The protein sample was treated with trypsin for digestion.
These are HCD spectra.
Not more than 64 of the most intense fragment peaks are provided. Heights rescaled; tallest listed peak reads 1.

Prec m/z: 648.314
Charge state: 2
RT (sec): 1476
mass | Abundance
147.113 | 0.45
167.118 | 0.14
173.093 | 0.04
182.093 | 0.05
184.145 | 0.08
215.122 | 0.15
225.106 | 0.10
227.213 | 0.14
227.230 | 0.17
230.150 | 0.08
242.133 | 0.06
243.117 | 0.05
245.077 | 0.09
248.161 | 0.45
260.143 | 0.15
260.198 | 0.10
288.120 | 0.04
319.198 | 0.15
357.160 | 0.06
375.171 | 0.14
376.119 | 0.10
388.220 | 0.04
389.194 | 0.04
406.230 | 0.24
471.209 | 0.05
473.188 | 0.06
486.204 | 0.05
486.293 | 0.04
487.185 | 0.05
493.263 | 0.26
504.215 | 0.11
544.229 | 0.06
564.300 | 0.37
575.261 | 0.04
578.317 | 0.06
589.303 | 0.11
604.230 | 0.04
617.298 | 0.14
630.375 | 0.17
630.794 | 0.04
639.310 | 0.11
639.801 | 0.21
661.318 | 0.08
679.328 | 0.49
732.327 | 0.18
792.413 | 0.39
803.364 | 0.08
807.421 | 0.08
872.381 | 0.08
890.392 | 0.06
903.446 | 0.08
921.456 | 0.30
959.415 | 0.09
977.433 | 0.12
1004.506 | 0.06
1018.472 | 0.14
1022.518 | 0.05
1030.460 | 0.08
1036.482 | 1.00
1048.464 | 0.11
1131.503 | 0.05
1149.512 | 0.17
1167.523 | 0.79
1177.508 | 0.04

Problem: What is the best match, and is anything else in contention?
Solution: KMDEIDASSATK (firm)

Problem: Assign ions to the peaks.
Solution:
  147.113 y1+
  248.161 y2+
  319.198 y3+
  406.230 y4+
  493.263 y5+
  564.300 y6+
  679.328 y7+
  792.413 y8+
  921.456 y9+
  1036.482 y10+
  1167.523 y11+
  260.143 b2+
  375.171 b3+
  504.215 b4+
  617.298 b5+
  732.327 b6+
  803.364 b7+
  890.392 b8+
  977.433 b9+
  1048.464 b10+
  1149.512 b11+
  575.261 b11++
  230.150 y2-H2O+
  388.220 y4-H2O+
  661.318 y7-H2O+
  903.446 y9-H2O+
  1018.472 y10-H2O+
  242.133 b2-H2O+
  243.117 b2-NH3+
  357.160 b3-H2O+
  486.204 b4-H2O+
  487.185 b4-NH3+
  872.381 b8-H2O+
  959.415 b9-H2O+
  1030.460 b10-H2O+
  1131.503 b11-H2O+
  589.303 a5+
  639.310 precursor-H2O++
  639.801 precursor-NH3++
  173.093 internal AT
  245.077 internal DE
  376.119 internal MDE
  473.188 internal DEID

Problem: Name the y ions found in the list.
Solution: y1, y2, y3, y4, y5, y6, y7, y8, y9, y10 and y11.